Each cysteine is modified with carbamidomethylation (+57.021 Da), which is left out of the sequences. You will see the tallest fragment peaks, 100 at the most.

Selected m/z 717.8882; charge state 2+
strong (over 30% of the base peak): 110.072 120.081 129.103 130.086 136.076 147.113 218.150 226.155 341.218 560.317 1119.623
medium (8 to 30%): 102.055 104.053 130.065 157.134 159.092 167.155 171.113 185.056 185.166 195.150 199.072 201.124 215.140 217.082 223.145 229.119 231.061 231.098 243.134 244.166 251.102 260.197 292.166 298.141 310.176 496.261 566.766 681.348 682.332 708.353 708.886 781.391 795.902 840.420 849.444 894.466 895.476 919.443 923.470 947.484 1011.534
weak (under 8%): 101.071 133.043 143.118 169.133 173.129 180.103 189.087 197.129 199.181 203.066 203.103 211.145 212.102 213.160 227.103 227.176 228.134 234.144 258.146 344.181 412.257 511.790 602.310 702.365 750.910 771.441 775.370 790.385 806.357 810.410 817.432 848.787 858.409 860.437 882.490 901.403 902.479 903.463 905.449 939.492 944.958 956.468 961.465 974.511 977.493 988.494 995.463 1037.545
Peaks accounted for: y1+ +K 147.11, y2+ +A 218.15, y4+ +FM 496.26, y6+ +AD 682.33, y7+ +V 781.39, y8+ +L 894.47, y9++ +K 511.79, y10+ +P 1119.62, y10++ 560.32, b2+ +ES 217.08, y1-H2O+ 129.10, y1-NH3+ 130.09, y2-NH3+ 201.12, b2-H2O+ 199.07, b3-H2O+ 298.14, a1+ 102.06, a2+ 189.09, precursor-H2O++ 708.89, internal SVPK 412.26, imm(M) 104.05, imm(F) 120.08, y8+ isotope 895.48
Leading candidate: ESVPKLVADFMAK (almost certain, 99%)
Theoretical neutral mass: 1433.7588 Da
Share of listed intensity explained: 43%
Bond coverage: 9 of 12
From protein: Alcohol dehydrogenase 1C (ADH1C, P00326)
Measured neutral mass: 1433.762 Da
Order not fixed by the main ion series: E1-S2, A8-D9, F10-M11

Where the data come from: This one is from Homo sapiens. The sample was digested using trypsin. Fragmented using HCD.